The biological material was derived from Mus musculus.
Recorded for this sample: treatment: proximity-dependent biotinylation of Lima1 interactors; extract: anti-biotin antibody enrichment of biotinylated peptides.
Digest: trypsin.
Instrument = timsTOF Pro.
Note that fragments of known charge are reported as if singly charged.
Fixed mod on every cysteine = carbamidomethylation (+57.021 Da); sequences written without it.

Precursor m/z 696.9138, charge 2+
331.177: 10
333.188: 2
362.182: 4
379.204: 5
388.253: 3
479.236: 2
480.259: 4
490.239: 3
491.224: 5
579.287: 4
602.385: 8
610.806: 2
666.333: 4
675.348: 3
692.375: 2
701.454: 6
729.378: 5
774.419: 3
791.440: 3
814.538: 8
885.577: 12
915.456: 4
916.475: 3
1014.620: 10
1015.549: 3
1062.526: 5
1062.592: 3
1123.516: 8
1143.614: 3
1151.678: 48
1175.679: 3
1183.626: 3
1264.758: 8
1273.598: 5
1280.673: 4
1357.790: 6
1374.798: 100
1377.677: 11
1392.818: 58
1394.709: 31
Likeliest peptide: QLHEAIVTLGLAK, near certain
PTMs: none
Molecular formula: C63H109N17O18
Theoretical neutral mass: 1391.8136 Da
Mass error: -0.4 ppm
Bond coverage: 10 of 12
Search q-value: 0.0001
Protein: Leucine-rich PPR motif-containing protein, mitochondrial (Lrpprc, Q6PB66)
Species: Mus musculus
Annotation:
precursor	1392.82
y11	1151.68
y9	885.58
y10	1014.62
y12	1264.76
y8	814.54
y6	602.39
y7	701.45
b4-NH3	491.22
b3	379.20
b5	579.29
b3-NH3	362.18
b7-NH3	774.42
b10	1062.59
b7	791.44
y4	388.25
b6-NH3	675.35
b4-H2O	490.24
b11	1175.68
b6	692.38